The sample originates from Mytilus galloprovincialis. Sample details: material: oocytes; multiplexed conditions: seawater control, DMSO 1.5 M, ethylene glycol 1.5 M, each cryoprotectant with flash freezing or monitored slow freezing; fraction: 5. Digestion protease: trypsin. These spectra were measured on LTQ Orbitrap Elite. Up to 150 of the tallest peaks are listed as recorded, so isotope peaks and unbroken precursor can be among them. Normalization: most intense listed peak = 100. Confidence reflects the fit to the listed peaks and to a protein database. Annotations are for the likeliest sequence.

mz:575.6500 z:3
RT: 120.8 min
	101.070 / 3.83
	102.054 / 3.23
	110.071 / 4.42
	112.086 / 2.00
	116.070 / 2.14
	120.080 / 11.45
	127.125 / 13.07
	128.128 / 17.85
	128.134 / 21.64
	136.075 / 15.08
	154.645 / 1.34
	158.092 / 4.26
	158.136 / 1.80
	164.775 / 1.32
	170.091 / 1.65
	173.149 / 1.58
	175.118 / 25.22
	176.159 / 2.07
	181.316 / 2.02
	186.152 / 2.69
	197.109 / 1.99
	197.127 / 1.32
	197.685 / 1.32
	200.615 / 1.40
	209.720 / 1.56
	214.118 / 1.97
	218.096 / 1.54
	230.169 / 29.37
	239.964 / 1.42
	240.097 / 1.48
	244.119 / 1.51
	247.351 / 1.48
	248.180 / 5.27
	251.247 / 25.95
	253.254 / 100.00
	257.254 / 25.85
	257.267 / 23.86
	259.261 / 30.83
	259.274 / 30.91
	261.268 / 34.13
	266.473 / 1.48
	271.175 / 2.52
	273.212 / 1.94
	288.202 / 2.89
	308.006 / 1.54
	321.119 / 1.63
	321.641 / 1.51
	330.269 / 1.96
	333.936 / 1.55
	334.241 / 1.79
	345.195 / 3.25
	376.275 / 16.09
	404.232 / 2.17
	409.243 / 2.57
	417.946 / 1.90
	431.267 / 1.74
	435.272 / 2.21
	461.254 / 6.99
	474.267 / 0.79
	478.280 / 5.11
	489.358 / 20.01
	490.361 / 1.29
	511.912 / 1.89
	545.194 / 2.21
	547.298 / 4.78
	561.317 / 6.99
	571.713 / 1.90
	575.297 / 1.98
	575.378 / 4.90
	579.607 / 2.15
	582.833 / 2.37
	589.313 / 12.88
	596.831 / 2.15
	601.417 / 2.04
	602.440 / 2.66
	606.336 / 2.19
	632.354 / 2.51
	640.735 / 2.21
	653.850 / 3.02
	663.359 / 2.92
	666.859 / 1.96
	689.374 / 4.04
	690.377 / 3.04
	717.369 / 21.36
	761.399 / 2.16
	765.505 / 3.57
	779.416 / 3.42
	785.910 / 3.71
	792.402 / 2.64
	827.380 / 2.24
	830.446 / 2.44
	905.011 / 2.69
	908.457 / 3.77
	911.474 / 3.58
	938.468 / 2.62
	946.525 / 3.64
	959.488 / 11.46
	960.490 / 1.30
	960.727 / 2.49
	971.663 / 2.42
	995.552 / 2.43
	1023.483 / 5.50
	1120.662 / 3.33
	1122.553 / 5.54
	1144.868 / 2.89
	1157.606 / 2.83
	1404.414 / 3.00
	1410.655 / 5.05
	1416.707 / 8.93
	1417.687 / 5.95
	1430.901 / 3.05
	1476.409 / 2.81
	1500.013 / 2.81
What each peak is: 175.118 (y1 +R) | 288.202 (y2 +L) | 632.354 (y5 +VNM) | 779.416 (y6 +F) | 908.457 (y7 +E) | 1023.483 (y8 +D) | 345.195 (b1 +(tmt)-D) | 409.243 (b3^2 +K(tmt)D) | 946.525 (b4 +E) | 547.298 (b5^2 +F) | 596.831 (b6^2 +V) | 653.850 (b7^2 +N) | 158.092 (y1-NH3) | 271.175 (y2-NH3) | 102.054 (Imm-E) | 112.086 (Imm-R-NH3) | 120.080 (Imm-F) | 230.169 (whole tag) | 127.125 (tag reporter) | 128.128 (tag reporter) | 128.134 (tag reporter)
Top hit: (tmt)-DK(tmt)DEFVNMLR [90%]
Mods: a TMT 6/10/11-plex tag on the N-terminus and a TMT 6/10/11-plex tag on K2
Elemental formula: C70[13C]8H127N17[15N]2O22S
Calculated monoisotopic mass: 1723.9333 Da
Mass error: -3.0 ppm
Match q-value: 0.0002
Observed mass: 1723.928 Da